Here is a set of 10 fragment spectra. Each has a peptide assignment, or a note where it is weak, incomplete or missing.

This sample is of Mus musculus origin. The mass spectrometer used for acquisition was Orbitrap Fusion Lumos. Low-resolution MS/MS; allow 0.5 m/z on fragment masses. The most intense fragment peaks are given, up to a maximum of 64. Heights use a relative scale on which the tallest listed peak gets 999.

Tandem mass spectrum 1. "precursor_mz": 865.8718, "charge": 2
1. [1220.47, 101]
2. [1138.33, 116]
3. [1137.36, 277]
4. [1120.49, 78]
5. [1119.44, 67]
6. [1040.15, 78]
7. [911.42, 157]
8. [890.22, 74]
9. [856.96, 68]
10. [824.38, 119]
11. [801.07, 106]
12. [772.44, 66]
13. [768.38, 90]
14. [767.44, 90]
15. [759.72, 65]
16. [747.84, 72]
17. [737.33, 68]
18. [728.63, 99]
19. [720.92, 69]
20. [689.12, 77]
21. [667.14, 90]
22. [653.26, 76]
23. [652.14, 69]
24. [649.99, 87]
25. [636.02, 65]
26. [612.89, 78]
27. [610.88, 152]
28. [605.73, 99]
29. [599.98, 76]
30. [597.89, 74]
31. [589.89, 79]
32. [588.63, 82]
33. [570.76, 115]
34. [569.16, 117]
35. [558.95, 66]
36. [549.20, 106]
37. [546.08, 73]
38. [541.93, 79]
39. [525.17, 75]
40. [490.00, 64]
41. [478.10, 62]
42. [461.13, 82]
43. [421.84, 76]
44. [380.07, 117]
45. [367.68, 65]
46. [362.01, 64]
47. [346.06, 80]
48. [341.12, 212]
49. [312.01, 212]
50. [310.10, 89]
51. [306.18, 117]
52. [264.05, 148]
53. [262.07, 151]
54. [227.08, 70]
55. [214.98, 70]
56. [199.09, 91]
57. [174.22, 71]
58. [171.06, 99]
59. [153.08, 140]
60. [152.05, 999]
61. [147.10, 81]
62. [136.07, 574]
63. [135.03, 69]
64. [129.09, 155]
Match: LTPTT[+79.9663]PESSSTGTEDK
Match probability: 0.90
Bonds covered: 9 of 15
Protein match: Sequestosome-1 (Sqstm1, Q64337)
Order not fixed by the main ion series: L1-T2, T4-T5, P6-E7, S10-T11, G12-E14
Identified fragments: y1 (147.10); y2 (262.07); y5 (549.20); y7 (737.33); y8 (824.38); y9 (911.42); y11 (1137.36); y11 2+ (569.16); b2 (214.98); b3 (312.01); y1-H2O (129.09); y11-H2O (1119.44); y11-NH3 (1120.49); y12-H3PO4 (1220.47); y12-H3PO4 2+ (610.88); parent-H2O 2+ (856.96); y11 M+1 (1138.33)

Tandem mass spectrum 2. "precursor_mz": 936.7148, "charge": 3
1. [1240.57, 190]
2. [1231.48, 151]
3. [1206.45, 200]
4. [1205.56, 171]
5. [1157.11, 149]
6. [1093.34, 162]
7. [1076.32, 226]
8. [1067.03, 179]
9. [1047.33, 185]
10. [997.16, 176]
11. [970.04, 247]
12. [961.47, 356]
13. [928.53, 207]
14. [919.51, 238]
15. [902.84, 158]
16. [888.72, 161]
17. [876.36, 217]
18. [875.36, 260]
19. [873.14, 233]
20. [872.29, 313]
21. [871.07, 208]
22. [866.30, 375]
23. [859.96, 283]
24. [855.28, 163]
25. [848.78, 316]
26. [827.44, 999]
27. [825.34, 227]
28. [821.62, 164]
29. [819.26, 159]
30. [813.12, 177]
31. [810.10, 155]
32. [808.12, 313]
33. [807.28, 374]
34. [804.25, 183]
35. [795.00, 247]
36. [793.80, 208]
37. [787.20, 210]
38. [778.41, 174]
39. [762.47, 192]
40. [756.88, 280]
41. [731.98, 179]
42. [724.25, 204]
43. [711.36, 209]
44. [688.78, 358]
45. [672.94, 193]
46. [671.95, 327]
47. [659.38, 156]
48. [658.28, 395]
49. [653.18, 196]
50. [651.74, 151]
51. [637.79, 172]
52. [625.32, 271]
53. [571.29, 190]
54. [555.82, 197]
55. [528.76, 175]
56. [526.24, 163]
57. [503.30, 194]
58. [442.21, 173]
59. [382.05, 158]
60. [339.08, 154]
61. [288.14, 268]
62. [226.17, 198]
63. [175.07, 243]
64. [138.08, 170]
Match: unassigned

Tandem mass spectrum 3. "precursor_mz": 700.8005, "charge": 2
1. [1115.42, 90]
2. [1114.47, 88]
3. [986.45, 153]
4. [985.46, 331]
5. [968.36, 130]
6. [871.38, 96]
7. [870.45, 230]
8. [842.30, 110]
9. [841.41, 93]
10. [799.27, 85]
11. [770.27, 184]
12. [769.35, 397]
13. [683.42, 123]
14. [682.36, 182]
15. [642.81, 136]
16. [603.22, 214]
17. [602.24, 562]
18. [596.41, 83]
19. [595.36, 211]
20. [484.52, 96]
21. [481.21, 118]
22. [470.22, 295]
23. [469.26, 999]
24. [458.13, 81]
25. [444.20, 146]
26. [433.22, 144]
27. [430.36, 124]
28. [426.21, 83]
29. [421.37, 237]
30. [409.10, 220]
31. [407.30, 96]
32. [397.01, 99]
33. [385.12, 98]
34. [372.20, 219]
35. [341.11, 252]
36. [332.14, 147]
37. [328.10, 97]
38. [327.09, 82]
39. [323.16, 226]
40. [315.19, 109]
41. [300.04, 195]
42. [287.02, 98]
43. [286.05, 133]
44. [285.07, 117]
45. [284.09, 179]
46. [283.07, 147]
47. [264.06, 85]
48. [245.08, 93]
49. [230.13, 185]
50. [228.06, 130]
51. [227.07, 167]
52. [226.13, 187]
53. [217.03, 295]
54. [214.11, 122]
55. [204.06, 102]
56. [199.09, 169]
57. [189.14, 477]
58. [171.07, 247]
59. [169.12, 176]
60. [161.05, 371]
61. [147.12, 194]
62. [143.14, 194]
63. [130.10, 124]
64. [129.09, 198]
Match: TSEDTSSGS[+79.9663]PPKK
Match probability: 0.80
Next best: TSEDTSS[+79.9663]GSPPKK (prob. 0.15)
The site of the modification is ambiguous.
Protein match: Apoptosis inhibitor 5 (Api5, O35841)
Identified fragments, taking the likeliest candidate: y1 (147.12); y3 (372.20); y4 (469.26); y9 (968.36); b2 (189.14); b4 (433.22); y1-H2O (129.09); y6-H3PO4 (595.36); y7-H3PO4 (682.36); y8-H3PO4 (769.35); y9-H3PO4 (870.45); y10-H3PO4 (985.46); y11-H3PO4 (1114.47); b2-H2O (171.07); b3-H2O (300.04); a2 (161.05); y4 M+1 (470.22); y6-H3PO4 M+1 (596.41); y8-H3PO4 M+1 (770.27); y9-H3PO4 M+1 (871.38); y10-H3PO4 M+1 (986.45)

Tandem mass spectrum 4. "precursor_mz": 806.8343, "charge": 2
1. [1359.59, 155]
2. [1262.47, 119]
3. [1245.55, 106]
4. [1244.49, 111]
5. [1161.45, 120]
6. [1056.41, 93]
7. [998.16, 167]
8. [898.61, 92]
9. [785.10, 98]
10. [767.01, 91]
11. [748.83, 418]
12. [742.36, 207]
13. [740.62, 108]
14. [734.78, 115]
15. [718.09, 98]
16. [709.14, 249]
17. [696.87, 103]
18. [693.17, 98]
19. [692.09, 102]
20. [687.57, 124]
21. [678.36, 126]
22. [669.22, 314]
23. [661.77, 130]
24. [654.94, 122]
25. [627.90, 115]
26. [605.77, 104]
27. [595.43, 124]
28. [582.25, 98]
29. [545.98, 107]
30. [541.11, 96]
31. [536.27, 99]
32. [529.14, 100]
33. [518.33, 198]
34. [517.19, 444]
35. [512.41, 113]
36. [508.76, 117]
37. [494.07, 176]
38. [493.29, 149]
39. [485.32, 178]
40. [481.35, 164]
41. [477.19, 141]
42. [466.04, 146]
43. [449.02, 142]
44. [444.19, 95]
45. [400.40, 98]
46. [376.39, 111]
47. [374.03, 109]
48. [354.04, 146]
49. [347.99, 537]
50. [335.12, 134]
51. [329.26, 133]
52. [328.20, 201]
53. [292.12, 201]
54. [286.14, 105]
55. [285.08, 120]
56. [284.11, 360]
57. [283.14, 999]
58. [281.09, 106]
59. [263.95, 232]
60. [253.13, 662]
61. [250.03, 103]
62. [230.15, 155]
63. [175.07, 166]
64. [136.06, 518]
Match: HDTSASTQST[+79.9663]PASSR
Match probability: 0.55
Next best: HDTSASTQS[+79.9663]TPASSR (prob. 0.15); HDTSASTQSTPASS[+79.9663]R (prob. 0.05)
The site of the modification is ambiguous.
Identified fragments, taking the likeliest candidate: y1 (175.07); y5 (517.19); y7 (785.10); b2 (253.13); b3 (354.04); y12-H3PO4 (1161.45); y13-H3PO4 (1262.47); b5-H2O (494.07); y5 M+1 (518.33)

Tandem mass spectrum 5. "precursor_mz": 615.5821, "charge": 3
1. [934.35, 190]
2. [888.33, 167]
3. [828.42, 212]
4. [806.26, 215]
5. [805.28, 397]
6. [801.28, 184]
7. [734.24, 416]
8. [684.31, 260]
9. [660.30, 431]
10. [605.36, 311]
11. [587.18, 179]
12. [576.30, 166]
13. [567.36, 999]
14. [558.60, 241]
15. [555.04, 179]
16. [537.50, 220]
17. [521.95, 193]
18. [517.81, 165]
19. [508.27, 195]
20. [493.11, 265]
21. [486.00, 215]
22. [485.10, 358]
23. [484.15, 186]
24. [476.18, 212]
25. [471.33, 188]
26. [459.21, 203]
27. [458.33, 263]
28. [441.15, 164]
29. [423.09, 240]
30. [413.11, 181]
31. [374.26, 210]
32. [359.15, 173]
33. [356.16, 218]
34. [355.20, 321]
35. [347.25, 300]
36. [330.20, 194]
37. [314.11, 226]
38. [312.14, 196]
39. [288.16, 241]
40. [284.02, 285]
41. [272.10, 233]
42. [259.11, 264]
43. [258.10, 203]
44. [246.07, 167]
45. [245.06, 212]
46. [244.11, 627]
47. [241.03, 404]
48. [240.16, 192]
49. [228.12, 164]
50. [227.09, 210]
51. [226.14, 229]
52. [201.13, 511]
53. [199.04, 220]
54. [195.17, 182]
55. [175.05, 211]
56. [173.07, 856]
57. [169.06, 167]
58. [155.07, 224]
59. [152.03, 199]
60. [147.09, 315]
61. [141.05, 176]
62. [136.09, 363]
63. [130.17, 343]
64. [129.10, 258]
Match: SLAVS[+79.9663]DEEEAEEEAEK
Match probability: 0.98
Bonds covered: 9 of 15
Protein match: ATPase MORC2A (Morc2a, Q69ZX6)
Order not fixed by the main ion series: S1-L2, V4-E8, A14-E15
Identified fragments: y1 (147.09); y3 (347.25); y4 (476.18); y5 (605.36); y6 (734.24); y7 (805.28); y8 (934.35); b2 (201.13); b3 (272.10); y1-H2O (129.10); y2-H2O (258.10); y2-NH3 (259.11); b7-H3PO4 (684.31); a2 (173.07); a3 (244.11); y7 M+1 (806.26)

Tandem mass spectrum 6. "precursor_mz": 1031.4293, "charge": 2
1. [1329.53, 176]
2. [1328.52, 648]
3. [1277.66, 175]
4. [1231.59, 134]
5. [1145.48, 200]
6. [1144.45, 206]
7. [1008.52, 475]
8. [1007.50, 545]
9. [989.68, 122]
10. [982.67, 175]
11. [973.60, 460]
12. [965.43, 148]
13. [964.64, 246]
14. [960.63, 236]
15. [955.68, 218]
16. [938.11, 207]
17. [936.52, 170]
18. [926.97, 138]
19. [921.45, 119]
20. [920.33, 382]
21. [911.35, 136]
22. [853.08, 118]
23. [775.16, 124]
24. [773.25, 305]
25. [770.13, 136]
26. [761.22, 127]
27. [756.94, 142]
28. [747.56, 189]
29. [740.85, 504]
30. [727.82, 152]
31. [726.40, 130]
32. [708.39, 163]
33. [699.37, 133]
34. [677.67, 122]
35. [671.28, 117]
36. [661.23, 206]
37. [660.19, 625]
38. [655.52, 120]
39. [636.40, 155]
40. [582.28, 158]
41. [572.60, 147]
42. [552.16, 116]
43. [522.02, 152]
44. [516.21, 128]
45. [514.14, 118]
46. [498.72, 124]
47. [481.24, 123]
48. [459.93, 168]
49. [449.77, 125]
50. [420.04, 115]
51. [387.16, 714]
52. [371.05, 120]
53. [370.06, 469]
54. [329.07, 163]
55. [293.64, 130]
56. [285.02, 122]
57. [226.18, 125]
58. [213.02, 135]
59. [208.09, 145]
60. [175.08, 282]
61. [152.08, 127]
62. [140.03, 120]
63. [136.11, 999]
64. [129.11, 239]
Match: ASYSGTS[+79.9663]PSHSFISGEPDR
Match probability: 0.50
Next best: AS[+79.9663]YSGTSPSHSFISGEPDR (prob. 0.20); ASYS[+79.9663]GTSPSHSFISGEPDR (prob. 0.20); ASYSGT[+79.9663]SPSHSFISGEPDR (prob. 0.05)
The site of the modification is ambiguous.
Protein match: Pleckstrin homology-like domain family B member 2 (Phldb2, Q8K1N2)
Identified fragments, taking the likeliest candidate: y1 (175.08); y3 (387.16); y4 (516.21); y6 (660.19); y7 (773.25); y8 (920.33); y9 (1007.50); y10 (1144.45); y10 2+ (572.60); y11 (1231.59); y12 (1328.52); y3-NH3 (370.06); y13-H3PO4 2+ (699.37); imm(Y) (136.11); y3-NH3 M+1 (371.05); y6 M+1 (661.23); y8 M+1 (921.45); y12 M+1 (1329.53)

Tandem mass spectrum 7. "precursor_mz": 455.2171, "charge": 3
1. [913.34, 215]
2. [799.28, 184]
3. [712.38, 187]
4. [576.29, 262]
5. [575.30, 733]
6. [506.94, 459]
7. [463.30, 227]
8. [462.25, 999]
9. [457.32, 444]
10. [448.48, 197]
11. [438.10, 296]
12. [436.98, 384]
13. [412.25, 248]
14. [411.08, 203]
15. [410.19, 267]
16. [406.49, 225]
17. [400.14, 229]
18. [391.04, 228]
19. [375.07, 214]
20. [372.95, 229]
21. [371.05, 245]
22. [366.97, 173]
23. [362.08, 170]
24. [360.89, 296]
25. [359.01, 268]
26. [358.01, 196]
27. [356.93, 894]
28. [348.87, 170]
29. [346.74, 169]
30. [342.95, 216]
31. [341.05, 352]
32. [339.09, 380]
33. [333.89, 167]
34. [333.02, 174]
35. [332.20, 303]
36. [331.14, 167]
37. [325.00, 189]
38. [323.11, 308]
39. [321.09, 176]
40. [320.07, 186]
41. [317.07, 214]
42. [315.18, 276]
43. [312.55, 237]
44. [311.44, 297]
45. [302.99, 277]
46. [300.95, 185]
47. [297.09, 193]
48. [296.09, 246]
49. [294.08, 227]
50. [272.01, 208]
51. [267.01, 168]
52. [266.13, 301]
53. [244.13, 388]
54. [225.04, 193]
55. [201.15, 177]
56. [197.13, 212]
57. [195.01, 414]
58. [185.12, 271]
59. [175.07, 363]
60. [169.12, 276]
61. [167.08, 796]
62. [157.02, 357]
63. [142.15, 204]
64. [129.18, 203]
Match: SS[+79.9663]PVNSHLSLSR
Match probability: 0.65
Next best: S[+79.9663]SPVNSHLSLSR (prob. 0.35)
The site of the modification is ambiguous.
Protein match: Protein WWC2 (Wwc2, Q6NXJ0)
Identified fragments, taking the likeliest candidate: y1 (175.07); y3 (375.07); y4 (462.25); y5 (575.30); y6 (712.38); y6 2+ (356.93); y7 (799.28); y7 2+ (400.14); y8 (913.34); y8 2+ (457.32); y9 2+ (506.94); b2-H3PO4 or y1-H2O (157.02); y4 M+1 (463.30); y5 M+1 (576.29)

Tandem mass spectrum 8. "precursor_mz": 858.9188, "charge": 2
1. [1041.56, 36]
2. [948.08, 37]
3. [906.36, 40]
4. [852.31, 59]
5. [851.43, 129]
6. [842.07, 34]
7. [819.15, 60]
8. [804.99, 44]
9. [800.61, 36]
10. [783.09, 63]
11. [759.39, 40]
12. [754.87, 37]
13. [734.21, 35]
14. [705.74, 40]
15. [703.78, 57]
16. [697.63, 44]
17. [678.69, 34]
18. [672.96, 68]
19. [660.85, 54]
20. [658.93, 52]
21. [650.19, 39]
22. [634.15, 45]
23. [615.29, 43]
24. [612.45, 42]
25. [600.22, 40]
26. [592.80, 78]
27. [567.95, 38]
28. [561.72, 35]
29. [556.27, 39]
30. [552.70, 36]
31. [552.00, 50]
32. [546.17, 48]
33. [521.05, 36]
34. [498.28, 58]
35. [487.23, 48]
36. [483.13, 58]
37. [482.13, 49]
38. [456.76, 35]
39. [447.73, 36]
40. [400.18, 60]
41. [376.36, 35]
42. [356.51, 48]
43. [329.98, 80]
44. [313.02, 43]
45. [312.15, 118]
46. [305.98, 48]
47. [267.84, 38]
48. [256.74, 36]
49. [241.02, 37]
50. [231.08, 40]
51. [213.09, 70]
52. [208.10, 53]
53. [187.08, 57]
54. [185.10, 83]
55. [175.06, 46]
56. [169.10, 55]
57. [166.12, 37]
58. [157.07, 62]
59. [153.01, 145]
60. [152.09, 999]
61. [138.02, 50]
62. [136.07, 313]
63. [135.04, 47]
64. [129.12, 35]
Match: VLVGEGGSS[+79.9663]PGPLSPQR
Match probability: 0.80
Next best: VLVGEGGS[+79.9663]SPGPLSPQR (prob. 0.20)
The site of the modification is ambiguous.
Protein match: Separin (Espl1, P60330)
Identified fragments, taking the likeliest candidate: y1 (175.06); y3 (400.18); y4 (487.23); y5 (600.22); y8 (851.43); b2 (213.09); b3 (312.15); b5 (498.28); y1-H2O (157.07); a2 (185.10); y8 M+1 (852.31)

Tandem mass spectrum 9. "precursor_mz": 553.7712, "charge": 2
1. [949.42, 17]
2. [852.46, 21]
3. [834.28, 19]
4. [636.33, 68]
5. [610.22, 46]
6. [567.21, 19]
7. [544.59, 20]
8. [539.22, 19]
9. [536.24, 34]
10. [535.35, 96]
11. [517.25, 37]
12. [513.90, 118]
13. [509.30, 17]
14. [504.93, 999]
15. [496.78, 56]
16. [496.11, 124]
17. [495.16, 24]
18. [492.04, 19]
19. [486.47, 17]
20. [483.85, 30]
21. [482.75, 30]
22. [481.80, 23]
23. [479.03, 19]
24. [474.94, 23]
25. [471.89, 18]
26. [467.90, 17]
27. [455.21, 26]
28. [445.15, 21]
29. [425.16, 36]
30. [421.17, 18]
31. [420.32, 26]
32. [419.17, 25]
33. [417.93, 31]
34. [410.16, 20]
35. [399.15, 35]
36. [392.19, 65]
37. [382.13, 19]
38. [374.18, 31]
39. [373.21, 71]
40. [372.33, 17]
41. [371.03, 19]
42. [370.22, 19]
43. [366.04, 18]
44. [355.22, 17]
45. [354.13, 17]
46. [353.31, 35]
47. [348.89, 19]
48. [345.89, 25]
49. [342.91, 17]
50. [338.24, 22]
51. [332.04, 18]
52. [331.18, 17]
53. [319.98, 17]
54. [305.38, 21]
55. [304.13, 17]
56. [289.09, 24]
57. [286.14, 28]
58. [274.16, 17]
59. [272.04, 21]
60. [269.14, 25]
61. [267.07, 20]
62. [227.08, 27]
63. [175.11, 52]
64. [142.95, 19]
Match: REIPAS[+79.9663]PTR
Match probability: 0.95
Bonds covered: 5 of 8
Protein match: Maternal embryonic leucine zipper kinase (Melk, Q61846)
Order not fixed by the main ion series: R1-E2, A5-S6, P7-T8
Identified fragments: y1 (175.11); y3 (373.21); b2 (286.14); b3 (399.15); b4 (496.11); y6-H3PO4 (610.22); y8-H3PO4 (852.46); b2-NH3 (269.14); b6-H3PO4 (636.33); parent-H3PO4 2+ (504.93)

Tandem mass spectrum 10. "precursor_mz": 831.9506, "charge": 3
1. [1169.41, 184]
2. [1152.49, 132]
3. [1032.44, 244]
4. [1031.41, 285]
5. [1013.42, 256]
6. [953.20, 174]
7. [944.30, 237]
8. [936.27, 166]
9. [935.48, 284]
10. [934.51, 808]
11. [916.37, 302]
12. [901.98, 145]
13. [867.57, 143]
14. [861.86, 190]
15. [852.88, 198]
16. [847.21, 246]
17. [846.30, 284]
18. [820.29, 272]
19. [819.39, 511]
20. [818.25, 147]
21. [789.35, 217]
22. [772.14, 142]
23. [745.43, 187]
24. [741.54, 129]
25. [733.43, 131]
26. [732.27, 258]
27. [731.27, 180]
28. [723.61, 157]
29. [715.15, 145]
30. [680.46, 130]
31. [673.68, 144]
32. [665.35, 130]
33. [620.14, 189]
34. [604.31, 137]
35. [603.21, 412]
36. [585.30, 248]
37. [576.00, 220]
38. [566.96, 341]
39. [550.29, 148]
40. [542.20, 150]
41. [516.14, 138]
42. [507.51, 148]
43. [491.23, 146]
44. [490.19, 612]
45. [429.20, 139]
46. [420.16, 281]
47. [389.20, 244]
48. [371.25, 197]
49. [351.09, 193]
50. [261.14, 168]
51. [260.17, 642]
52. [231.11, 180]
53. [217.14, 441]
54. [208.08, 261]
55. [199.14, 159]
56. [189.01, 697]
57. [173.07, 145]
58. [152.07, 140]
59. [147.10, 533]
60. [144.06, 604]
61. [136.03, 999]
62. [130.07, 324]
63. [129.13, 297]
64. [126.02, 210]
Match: DTYS[+79.9663]DRS[+79.9663]GSS[+79.9663]S[+79.9663]PDSEITELK
Match probability: 0.25
Next best: DTYS[+79.9663]DRS[+79.9663]GS[+79.9663]SS[+79.9663]PDSEITELK (prob. 0.25); DTYS[+79.9663]DRSGS[+79.9663]S[+79.9663]S[+79.9663]PDSEITELK (prob. 0.15); DTYS[+79.9663]DRS[+79.9663]GS[+79.9663]S[+79.9663]SPDSEITELK (prob. 0.05)
The site of the modification is ambiguous.
Identified fragments, taking the likeliest candidate: y1 (147.10); y2 (260.17); y3 (389.20); y4 (490.19); y5 (603.21); y7 (819.39); y8 (934.51); y9 (1031.41); b2 (217.14); b6 (818.25); y1-H2O (129.13); y3-H2O (371.25); y5-H2O (585.30); y9-H2O (1013.42); b8-H3PO4 (944.30); b13-H3PO4 2+ (789.35); a2 (189.01); b9-H3PO4 2+ or y9 2+ (516.14); y6 or b11 2+ (732.27); y8-H2O or y15 2+ (916.37); imm(Y) (136.03); y4 M+1 (491.23); y5 M+1 (604.31); y7 M+1 (820.29); y8 M+1 (935.48)